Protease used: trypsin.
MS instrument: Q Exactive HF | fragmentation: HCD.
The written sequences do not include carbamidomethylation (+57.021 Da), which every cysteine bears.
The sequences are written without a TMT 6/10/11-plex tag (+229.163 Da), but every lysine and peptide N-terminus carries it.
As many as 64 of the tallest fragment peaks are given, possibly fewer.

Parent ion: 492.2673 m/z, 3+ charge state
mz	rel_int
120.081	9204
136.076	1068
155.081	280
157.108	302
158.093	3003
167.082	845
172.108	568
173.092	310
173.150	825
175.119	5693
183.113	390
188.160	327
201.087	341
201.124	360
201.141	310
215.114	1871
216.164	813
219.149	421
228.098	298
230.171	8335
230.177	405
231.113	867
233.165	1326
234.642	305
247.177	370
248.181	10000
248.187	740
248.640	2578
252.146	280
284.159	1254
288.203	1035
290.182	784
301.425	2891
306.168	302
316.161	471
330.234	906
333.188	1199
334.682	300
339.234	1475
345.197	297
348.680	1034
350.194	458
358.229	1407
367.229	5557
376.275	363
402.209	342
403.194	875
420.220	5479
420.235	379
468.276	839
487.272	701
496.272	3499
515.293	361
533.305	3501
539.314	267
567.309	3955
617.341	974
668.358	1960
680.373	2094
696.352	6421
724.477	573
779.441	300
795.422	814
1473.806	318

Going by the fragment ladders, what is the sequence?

The uncharged mass of the precursor at m/z 492.2673 (3+) is 1473.780 Da.

y series, C-terminal residue first, counted from water plus a proton (19.018):
y1 175.119: +156.101 = R
y3 333.188: +158.069 = perhaps A + S, or G + T (order unknown)
y4 420.220: +87.032 = S
y5 533.305: +113.085 = L/I
y6 680.373: +147.068 = F
y7 779.441: +99.068 = V
The last y ion falls 695.35 short of MH+, which corresponds to a gap, not read here

b series (read from the N-terminus; start 1.007, a proton):
b1 367.229: +366.222 = H with the terminal +229.16
b2 496.272: +129.043 = E
b3 567.309: +71.037 = A
b4 696.352: +129.043 = E
b5 795.422: +99.070 = V

Partial sequence: HEAEVFLS{158.069}R. L stands for leucine or isoleucine, which have the same mass.

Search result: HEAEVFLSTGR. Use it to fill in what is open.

158.069: TG, 158.069 by calculation
Peptide mass: 1473.778 Da (calculated).

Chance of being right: 0.99
Peak assignments: 120.081 -> immonium F, 157.108 -> y1-H2O, 158.093 -> y1-NH3, 173.092 -> internal-EA-CO, 175.119 -> y1, 183.113 -> internal-LS-H2O, 201.087 -> internal-EA, 201.124 -> internal-LS, 215.114 -> y2-NH3, 230.171 -> intact tag, 248.640 -> b2^2+, 284.159 -> b3^2+, 316.161 -> y3-NH3, 333.188 -> y3, 339.234 -> a1, 348.680 -> b4^2+, 367.229 -> b1, 402.209 -> y4-H2O, 403.194 -> y4-NH3, 420.220 -> y4, 468.276 -> a2, 496.272 -> b2, 515.293 -> y5-H2O, 533.305 -> y5, 539.314 -> a3, 567.309 -> b3, 668.358 -> a4, 680.373 -> y6, 696.352 -> b4, 779.441 -> y7, 795.422 -> b5